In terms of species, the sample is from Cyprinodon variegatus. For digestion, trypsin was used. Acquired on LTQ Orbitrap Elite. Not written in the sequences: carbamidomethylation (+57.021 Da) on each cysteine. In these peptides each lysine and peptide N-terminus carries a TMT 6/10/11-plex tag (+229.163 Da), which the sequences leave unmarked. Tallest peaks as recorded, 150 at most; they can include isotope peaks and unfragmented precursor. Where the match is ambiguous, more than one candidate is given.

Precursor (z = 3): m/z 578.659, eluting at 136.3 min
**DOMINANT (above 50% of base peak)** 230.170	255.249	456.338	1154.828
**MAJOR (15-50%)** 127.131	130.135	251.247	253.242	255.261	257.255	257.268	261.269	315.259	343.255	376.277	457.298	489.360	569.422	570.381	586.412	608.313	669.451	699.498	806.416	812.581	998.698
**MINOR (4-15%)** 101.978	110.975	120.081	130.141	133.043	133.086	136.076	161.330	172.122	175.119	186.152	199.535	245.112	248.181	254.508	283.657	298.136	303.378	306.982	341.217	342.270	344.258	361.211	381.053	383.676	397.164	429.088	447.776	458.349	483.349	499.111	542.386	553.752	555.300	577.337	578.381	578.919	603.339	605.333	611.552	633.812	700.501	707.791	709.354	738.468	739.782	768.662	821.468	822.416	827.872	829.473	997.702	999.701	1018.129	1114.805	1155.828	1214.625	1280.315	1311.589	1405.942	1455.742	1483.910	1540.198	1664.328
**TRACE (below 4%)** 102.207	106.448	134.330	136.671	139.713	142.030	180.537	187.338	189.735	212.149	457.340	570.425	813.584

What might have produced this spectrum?
LNIVCVPTSFQAR, near certain

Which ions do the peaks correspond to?
* 230.170 = intact tag
* 343.255 = b(1)
* 315.259 = a(1)
* 806.416 = y(7)
* 457.298 = b(2)
* 570.381 = b(3)
* 669.451 = b(4)
* 127.131 = reporter
* 130.135 = reporter
* 608.313 = y(5)
* 542.386 = a(3)
* 709.354 = y(6)
* 130.141 = reporter
* 175.119 = y(1)
* 829.473 = b(5)
* 133.043 = Imm-C(cam)
* 344.258 = b(1) iso1
* 120.081 = Imm-F

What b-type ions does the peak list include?
b1, b2, b3, b4 and b5.

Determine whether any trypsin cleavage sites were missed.
Zero.